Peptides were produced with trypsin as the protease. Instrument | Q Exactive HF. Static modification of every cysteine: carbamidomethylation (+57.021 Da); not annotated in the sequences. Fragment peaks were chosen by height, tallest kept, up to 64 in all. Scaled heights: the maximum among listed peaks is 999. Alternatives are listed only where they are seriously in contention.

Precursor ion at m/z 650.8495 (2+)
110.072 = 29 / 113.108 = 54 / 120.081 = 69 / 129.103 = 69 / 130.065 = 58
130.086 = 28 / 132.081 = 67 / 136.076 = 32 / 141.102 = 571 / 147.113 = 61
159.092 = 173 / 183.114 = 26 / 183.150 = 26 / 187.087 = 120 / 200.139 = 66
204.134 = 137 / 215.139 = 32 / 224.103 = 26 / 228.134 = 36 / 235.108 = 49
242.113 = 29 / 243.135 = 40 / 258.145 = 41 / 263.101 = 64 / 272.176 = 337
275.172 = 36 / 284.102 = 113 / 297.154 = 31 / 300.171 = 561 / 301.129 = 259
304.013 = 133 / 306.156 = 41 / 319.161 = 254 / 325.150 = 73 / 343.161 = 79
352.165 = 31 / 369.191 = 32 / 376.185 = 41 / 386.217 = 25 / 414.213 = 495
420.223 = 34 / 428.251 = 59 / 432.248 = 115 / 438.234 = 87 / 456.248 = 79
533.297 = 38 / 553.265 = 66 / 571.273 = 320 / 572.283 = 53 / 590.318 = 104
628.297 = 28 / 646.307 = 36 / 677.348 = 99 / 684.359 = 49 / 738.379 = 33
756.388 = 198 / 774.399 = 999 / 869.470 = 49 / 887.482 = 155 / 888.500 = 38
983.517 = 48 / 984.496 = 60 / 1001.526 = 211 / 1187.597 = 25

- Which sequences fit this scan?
  IWNLPSGTLN[Deamidated]GK, 0.99

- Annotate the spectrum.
  147.113 (y1), 204.134 (y2), 319.161 (y3), 432.248 (y4), 533.297 (y5), 590.318 (y6), 677.348 (y7), 774.399 (y8), 887.482 (y9), 1001.526 (y10), 1187.597 (y11), 300.171 (b2), 414.213 (b3), 129.103 (y1-H2O), 130.086 (y1-NH3), 756.388 (y8-H2O), 869.470 (y9-H2O), 983.517 (y10-H2O), 984.496 (y10-NH3), 272.176 (a2), 386.217 (a3), 200.139 (internal NL-CO), 215.139 (internal TL), 224.103 (internal PSG-H2O), 228.134 (internal NL), 242.113 (internal PSG), 301.129 (internal WN), 343.161 (internal PSGT), 456.248 (internal PSGTL), 571.273 (internal PSGTLN[Deamidated]), 159.092 (immonium W)

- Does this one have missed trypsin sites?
  Missed cleavages: none.